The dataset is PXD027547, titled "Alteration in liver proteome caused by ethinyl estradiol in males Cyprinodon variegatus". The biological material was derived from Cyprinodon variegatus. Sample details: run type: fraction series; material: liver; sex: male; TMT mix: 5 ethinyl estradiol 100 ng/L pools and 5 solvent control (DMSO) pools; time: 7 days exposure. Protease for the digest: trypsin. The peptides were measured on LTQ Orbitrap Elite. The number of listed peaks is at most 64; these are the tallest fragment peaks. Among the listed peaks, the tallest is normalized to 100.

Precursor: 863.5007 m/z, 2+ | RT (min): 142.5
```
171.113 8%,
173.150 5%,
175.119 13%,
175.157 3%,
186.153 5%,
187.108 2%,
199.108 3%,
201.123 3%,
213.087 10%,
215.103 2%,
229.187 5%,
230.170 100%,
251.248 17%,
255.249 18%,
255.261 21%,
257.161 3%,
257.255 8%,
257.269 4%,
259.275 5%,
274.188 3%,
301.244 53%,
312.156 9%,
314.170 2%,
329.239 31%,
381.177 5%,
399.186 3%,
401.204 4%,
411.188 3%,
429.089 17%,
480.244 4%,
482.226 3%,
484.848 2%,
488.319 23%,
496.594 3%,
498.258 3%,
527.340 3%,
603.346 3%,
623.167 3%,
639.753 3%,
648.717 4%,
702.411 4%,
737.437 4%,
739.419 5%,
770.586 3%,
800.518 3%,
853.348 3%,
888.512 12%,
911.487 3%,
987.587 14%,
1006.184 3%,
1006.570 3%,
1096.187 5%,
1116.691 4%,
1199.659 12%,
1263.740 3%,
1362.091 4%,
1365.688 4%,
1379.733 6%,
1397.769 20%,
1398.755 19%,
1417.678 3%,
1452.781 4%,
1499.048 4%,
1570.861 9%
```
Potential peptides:
* [TMT6plex]-VPTPN[Deamidated]VSVVDLTVR: 0.98
PTMs: a TMT 6/10/11-plex tag on the N-terminus and deamidation on N5; Theoretical neutral mass: 1724.9875 Da; Explained intensity: 57%; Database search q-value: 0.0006; Measured neutral mass: 1724.987 Da; Residues the ladder does not order: P2-T3, P4-N5, S7-V8, L11-T12
Ions assigned:
```
171.113 8% <n/a>,
173.150 5% <n/a>,
175.119 13% <y1>,
175.157 3% <n/a>,
186.153 5% <n/a>,
187.108 2% <n/a>,
199.108 3% <n/a>,
201.123 3% <n/a>,
213.087 10% <n/a>,
215.103 2% <n/a>,
229.187 5% <n/a>,
230.170 100% <whole tag>,
251.248 17% <n/a>,
255.249 18% <n/a>,
255.261 21% <n/a>,
257.161 3% <y2-NH3>,
257.255 8% <n/a>,
257.269 4% <n/a>,
259.275 5% <n/a>,
274.188 3% <y2>,
301.244 53% <a1>,
312.156 9% <int PN[Deamidated]V>,
314.170 2% <int VVD>,
329.239 31% <b1>,
381.177 5% <n/a>,
399.186 3% <int PN[Deamidated]VS>,
401.204 4% <int N[Deamidated]VSV>,
411.188 3% <int PTPN[Deamidated]>,
429.089 17% <n/a>,
480.244 4% <n/a>,
482.226 3% <n/a>,
484.848 2% <n/a>,
488.319 23% <y4>,
496.594 3% <n/a>,
498.258 3% <int PN[Deamidated]VSV>,
527.340 3% <b3>,
603.346 3% <y5>,
623.167 3% <n/a>,
639.753 3% <n/a>,
648.717 4% <n/a>,
702.411 4% <y6>,
737.437 4% <n/a>,
739.419 5% <b5>,
770.586 3% <n/a>,
800.518 3% <n/a>,
853.348 3% <n/a>,
888.512 12% <y8>,
911.487 3% <n/a>,
987.587 14% <y9>,
1006.184 3% <n/a>,
1006.570 3% <b8-H2O>,
1096.187 5% <n/a>,
1116.691 4% <n/a>,
1199.659 12% <y11>,
1263.740 3% <n/a>,
1362.091 4% <n/a>,
1365.688 4% <n/a>,
1379.733 6% <n/a>,
1397.769 20% <y13>,
1398.755 19% <n/a>,
1417.678 3% <n/a>,
1452.781 4% <n/a>,
1499.048 4% <n/a>,
1570.861 9% <n/a>
```